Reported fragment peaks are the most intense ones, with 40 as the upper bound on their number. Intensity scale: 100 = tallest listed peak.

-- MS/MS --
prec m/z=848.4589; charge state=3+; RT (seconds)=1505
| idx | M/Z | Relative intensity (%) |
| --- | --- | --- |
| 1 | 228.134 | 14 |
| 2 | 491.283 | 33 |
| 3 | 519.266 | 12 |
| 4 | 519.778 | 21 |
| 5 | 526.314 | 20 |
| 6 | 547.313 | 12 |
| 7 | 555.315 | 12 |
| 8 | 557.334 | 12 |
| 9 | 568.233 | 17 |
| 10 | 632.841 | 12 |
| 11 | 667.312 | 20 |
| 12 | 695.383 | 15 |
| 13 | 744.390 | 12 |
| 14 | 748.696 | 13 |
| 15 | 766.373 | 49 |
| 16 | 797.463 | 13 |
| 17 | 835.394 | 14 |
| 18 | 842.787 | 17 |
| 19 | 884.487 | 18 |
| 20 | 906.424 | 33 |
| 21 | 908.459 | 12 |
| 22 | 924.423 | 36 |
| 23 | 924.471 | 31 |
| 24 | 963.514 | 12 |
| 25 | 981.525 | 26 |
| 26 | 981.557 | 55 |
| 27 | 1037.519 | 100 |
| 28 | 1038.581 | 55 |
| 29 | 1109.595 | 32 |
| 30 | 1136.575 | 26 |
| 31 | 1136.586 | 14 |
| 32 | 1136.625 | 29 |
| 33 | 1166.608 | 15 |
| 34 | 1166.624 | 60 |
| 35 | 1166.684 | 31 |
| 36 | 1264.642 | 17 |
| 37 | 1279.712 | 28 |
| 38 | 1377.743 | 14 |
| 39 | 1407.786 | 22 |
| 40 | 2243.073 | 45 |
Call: SLDHDVVSALVQLGAGPSSLAHTIR
Est. probability: 99%
Calculated monoisotopic mass: 2542.3503 Da
Mass error: +1.8 ppm
Cleavages seen: 13 of 24
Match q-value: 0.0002
Measured neutral mass: 2542.355 Da
Order not fixed by the main ion series: S1-D5, S8-L10, S19-A21, H22-R25
Labelled peaks: internal-VQ (228.134) | y9++ (491.283) | b10++ (519.266) | y10++ (519.778) | y4 (526.314) | y11++ (555.315) | b5 (568.233) | b12++ (632.841) | b6 (667.312) | y14-H2O++ (695.383) | b15-H2O++ (744.390) | b7 (766.373) | y7 (797.463) | b8-H2O (835.394) | precursor-NH3+++ (842.787) | y8 (884.487) | b9-H2O (906.424) | b19-H2O++ (908.459) | y9 (981.557) | b10 (1037.519) | y10 (1038.581) | y11 (1109.595) | b11 (1136.586) | y12 (1166.624) | b12 (1264.642) | y13 (1279.712) | b13 (1377.743) | y14 (1407.786)

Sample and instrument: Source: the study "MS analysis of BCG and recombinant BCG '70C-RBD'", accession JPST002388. The study checks expression of a recombinant fusion protein (MPB70 C-terminal region with the SARS-CoV-2 spike receptor-binding domain) in Mycobacterium bovis BCG. Culture filtrate and cell lysate of parental BCG and recombinant BCG 70C-RBD were separated by SDS-PAGE, and bands near 40 and 60 kDa were analysed by LC-MS/MS. Experimental condition: organism: Mycobacterium bovis BCG; medium: Sauton medium; extract: SDS-PAGE gel band, in-gel trypsin digest. Enzyme: trypsin. Source instrument: TripleTOF 5600.